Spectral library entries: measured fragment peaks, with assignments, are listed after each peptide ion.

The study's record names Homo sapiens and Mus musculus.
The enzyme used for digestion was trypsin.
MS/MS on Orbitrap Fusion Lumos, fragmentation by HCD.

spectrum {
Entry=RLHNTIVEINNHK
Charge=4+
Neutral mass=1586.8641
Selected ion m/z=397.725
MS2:
147.113,261[y1] 155.082,300
157.134,113 169.134,157
173.092,950 178.275,52
185.129,126 187.144,132
192.015,46 201.087,568
203.103,37 215.139,117
217.137,130 235.144,68
244.166,76 245.132,42
250.122,46 251.151,51
261.152,46[b4++] 272.125,131
276.072,60 284.133,68
284.172,45[y2] 284.197,247
288.672,46 292.129,39
292.166,71 302.670,64[b5-H2O++]
310.177,680 311.675,163[b5++]
314.172,41 325.685,52
345.214,45 354.219,43
359.212,45[b6-H2O++] 361.683,44
368.217,54[b6++] 407.252,54[b3]
409.245,378 418.725,52
447.261,39 460.223,56
478.233,227 483.293,80
495.232,46[y4-NH3] 512.258,60[y4]
522.329,172 535.255,67
545.269,45 561.285,44
565.335,65 581.269,61
584.340,51 593.366,1000
609.274,207 622.341,66[b5]
638.351,103 650.362,53
682.317,60 704.398,78
722.355,107 722.409,205
735.426,55[b6] 754.385,38[y6]
}
Confidence: confident, 99%

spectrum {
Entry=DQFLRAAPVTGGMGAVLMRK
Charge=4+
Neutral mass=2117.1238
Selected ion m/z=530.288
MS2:
147.113,83[y1] 169.134,318[PV-CO internal]
178.278,117 197.129,157[PV internal]
213.087,81 216.098,122[a2]
226.082,96[b2-H2O] 227.067,154[b2-NH3]
239.114,71 244.093,441[b2]
298.177,78[PVT internal] 323.708,71[y5++]
328.698,82 330.677,114[b5++]
352.199,84 366.196,198[b6++]
379.204,136 387.716,159
387.738,113[y7++] 401.714,106[b7++]
434.255,194[y3] 439.578,246[y13+++]
450.241,153[b8++] 453.257,77[y8++]
464.261,112 464.763,470
481.768,148[y9++] 485.778,83
488.298,72[FLRA internal] 510.279,390[y10++]
547.339,492[y4] 559.336,222
560.802,1000[y11++] 576.665,69[y17+++]
579.324,82 610.336,232[y12++]
625.687,328[y18+++] 626.021,421[y18+++ isotope]
646.408,346[y5] 649.858,112[y13-H2O++]
650.360,121[y13-H2O++ isotope] 658.863,745[y13++]
660.348,128[b5] 699.342,75
703.381,136 716.438,69
717.444,187[y6] 731.384,311[b6]
755.460,176 774.465,603[y7]
785.396,82[b7-NH3] 802.420,739[b7]
830.462,96 831.465,172
905.506,96[y8] 906.499,109
927.515,77 928.517,304
962.528,146[y9] 963.518,189
970.547,201[a9] 998.542,111[b9]
1019.548,266[y10] 1120.596,418[y11]
}
Confidence: confident, 99%

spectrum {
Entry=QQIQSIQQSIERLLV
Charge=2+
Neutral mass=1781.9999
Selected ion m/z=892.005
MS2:
146.092,62 178.276,357
178.285,51 239.114,138[b2-H2O]
240.097,205[b2-NH3] 242.150,128[QI internal]
257.124,265[b2] 311.171,62
325.187,135 331.197,49
352.198,107[b3-H2O] 353.182,267[b3-NH3]
370.208,201[b3] 464.250,126
480.256,76[b4-H2O] 481.240,91[b4-NH3]
486.267,52[SIER internal] 500.355,112[y4]
550.262,163 567.286,53[b5-H2O]
568.272,87[b5-NH3] 592.324,53
629.397,103[y5] 646.299,58
663.346,116 680.371,48[b6-H2O]
711.378,104[b12-H2O++] 742.383,60
742.481,88[y6] 767.919,147[b13-H2O++]
776.924,59[b13++] 824.461,124[b14-H2O++]
829.514,221[y7] 855.467,67
874.486,101 883.001,1000[prec-H2O++]
942.497,57 956.168,51
956.419,87 957.572,273[y8]
968.545,57 998.480,79
998.882,55 1003.878,62
1004.079,63 1004.280,56
1033.879,60 1034.214,190
1034.547,237 1034.883,137
1055.580,48 1068.605,70[y9-NH3]
1085.630,584[y9] 1168.667,54
1198.714,218[y10] 1268.726,51[y11-NH3]
1285.746,697[y11] 1296.721,70
1395.789,48[y12-H2O] 1396.780,85[y12-NH3]
1409.813,47 1413.805,549[y12]
1526.889,474[y13] 1535.817,49[b13-NH3]
}
Confidence: confident, 99%